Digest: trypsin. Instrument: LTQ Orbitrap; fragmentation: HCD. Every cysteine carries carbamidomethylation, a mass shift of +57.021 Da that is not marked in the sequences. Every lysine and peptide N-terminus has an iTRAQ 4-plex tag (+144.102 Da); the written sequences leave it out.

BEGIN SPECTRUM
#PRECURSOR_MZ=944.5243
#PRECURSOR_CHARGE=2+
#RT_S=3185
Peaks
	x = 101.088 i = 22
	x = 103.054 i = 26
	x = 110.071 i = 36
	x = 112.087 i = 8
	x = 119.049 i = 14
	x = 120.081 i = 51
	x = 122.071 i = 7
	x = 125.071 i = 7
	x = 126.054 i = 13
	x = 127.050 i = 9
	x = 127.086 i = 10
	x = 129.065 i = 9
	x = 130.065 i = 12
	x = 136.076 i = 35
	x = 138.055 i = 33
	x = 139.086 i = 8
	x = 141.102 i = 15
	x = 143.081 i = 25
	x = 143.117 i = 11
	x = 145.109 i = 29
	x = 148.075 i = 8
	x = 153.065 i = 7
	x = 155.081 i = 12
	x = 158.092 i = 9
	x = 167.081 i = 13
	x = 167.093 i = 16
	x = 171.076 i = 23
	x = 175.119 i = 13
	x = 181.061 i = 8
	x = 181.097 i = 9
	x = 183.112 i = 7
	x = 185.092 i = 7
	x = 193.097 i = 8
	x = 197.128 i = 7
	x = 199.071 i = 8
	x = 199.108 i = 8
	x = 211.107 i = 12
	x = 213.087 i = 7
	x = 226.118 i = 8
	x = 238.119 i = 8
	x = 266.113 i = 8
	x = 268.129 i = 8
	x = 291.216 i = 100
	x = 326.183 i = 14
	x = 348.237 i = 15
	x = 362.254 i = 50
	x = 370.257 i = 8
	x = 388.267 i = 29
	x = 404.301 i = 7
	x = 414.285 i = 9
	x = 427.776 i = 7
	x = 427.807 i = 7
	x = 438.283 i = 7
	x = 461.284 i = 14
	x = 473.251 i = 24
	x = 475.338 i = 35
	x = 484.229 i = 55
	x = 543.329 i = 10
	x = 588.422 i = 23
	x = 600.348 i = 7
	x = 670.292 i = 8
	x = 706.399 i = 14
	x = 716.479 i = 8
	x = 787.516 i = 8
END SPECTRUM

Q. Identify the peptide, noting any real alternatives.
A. SHDTTSNTLAQLLAK (firm, 99%)

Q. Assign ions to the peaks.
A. 110.071 immonium H | 145.109 cleaved tag | 291.216 y1 | 362.254 y2 | 475.338 y3 | 484.229 b3 | 588.422 y4 | 716.479 y5 | 787.516 y6